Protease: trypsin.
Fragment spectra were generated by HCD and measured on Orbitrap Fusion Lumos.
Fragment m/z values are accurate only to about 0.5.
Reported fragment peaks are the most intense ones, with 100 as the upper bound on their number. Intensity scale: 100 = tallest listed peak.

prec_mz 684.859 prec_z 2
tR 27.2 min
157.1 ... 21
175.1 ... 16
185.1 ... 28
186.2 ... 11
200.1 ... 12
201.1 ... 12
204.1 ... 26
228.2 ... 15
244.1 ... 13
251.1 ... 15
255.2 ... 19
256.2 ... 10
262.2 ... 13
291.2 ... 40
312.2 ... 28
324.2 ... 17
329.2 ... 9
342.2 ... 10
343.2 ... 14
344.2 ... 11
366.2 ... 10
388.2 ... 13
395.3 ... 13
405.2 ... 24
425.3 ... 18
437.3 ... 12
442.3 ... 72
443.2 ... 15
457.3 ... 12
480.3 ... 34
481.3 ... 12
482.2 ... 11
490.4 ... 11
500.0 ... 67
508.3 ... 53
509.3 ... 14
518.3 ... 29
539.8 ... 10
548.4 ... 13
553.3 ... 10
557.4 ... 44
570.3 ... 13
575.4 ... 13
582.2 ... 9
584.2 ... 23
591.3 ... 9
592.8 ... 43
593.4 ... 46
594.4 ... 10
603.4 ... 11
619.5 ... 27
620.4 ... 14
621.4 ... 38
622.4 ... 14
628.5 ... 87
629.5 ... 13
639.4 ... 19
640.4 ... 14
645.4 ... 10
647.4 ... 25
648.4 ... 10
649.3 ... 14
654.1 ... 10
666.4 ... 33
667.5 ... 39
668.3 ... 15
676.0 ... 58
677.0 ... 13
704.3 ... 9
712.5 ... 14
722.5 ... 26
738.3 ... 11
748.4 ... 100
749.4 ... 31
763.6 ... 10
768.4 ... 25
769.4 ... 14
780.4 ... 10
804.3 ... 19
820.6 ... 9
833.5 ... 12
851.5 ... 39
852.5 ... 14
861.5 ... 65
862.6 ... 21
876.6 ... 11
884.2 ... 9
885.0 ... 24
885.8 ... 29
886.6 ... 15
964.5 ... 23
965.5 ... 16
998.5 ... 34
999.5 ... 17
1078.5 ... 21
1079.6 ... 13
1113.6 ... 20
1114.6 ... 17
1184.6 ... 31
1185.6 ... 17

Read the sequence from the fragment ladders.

The precursor, m/z 684.859 with charge state 2+, has neutral mass 1367.703 Da.

y ladder as read from the C-terminus, with water plus a proton (19.018) as the base:
y2 204.1: +185.1 = perhaps A + N, or G + K/Q (order unknown)
y3 291.2: +87.1 = S
y4 405.2: +114.0 = N
y5 518.3: +113.1 = L/I
y6 647.4: +129.1 = E
y7 748.4: +101.0 = T
y8 861.5: +113.1 = L/I
y9 998.5: +137.0 = H
y10 1113.6: +115.1 = D
y11 1184.6: +71.0 = A
Final y -> MH+: 184.1 = perhaps A + L/I, or P + S (order unknown)

With a proton (1.007) as the starting point, the b ladder from the N-terminus reads:
b2 185.1: +184.1 = perhaps A + L/I, or P + S (order unknown)
b3 256.2: +71.1 = A
b5 508.3: +252.1 = perhaps D + H (order unknown)
b6 621.4: +113.1 = L/I
b8 851.5: +230.1 = perhaps D + D, or E + T, or M + V (order unknown)
b9 964.5: +113.0 = L/I
b10 1078.5: +114.0 = N
Remainder from the last b ion to MH+ minus water: 272.2 = an open gap

So far the sequence reads {184.1}ADHLTELNS{185.1}, with masses in place of the unread parts. Each L may be isoleucine.

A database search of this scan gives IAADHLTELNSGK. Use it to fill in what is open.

184.1: IA, 184.121 by calculation
185.1: GK, 185.116 by calculation
Whole peptide: calculated 1367.704 Da, measured 1367.703.

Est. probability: 0.99
Explained peaks: 157.1 -> a2 | 185.1 -> b2 | 204.1 -> y2 | 228.2 -> a3 | 256.2 -> b3 | 291.2 -> y3 | 324.2 -> y6(2+) | 343.2 -> a4 | 388.2 -> y4-NH3 | 405.2 -> y4 | 480.3 -> a5 | 500.0 -> y9(2+) | 508.3 -> b5 | 509.3 -> b5 iso1 | 518.3 -> y5 | 557.4 -> y10(2+) | 592.8 -> y11(2+) | 603.4 -> b6-H2O | 621.4 -> b6 | 622.4 -> b6 iso1 | 628.5 -> y12(2+) | 647.4 -> y6 | 648.4 -> y6 iso1 | 676.0 -> p-H2O(2+) | 748.4 -> y7 | 749.4 -> y7 iso1 | 833.5 -> b8-H2O | 851.5 -> b8 | 852.5 -> b8 iso1 | 861.5 -> y8 | 862.6 -> y8 iso1 | 964.5 -> b9 | 965.5 -> b9 iso1 | 998.5 -> y9 | 999.5 -> y9 iso1 | 1078.5 -> b10 | 1079.6 -> b10 iso1 | 1113.6 -> y10 | 1114.6 -> y10 iso1 | 1184.6 -> y11 | 1185.6 -> y11 iso1